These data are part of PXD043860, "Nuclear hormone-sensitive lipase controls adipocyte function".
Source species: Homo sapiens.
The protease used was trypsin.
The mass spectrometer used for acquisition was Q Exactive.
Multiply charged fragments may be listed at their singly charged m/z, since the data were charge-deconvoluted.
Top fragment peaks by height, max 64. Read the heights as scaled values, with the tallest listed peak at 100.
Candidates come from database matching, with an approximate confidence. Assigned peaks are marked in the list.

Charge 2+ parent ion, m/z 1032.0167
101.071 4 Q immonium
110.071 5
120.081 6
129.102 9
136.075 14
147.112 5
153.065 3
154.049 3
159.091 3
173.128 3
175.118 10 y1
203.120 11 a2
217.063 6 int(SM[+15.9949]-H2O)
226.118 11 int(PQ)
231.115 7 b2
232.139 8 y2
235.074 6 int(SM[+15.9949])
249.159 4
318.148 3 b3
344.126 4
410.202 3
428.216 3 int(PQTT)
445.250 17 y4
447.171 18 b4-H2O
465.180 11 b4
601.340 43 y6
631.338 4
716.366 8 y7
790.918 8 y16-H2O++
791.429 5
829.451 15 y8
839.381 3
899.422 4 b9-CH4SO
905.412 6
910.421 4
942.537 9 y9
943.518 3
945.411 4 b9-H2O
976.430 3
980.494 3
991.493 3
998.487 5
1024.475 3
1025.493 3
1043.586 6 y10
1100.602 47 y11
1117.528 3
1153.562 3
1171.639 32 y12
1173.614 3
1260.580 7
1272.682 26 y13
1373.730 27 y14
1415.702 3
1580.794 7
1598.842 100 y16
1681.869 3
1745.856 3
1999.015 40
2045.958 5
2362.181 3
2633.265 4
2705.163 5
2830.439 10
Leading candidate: MVSM[+15.9949]PQTTAGTILDGVNVGR
Est. probability: 0.99
Formula: C85H147N25O30S2; Monoisotopic mass: 2062.0187 Da; Mass error: +0.1 ppm; Matched intensity: 68%; Cleavages seen: 15 of 19; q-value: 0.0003; Source protein: Supervillin (SVIL, O95425); Taxon: Homo sapiens; Observed mass: 2062.019 Da; Residues whose order the peaks leave open: M1-V2, P5-Q6, G15-V16, N17-V18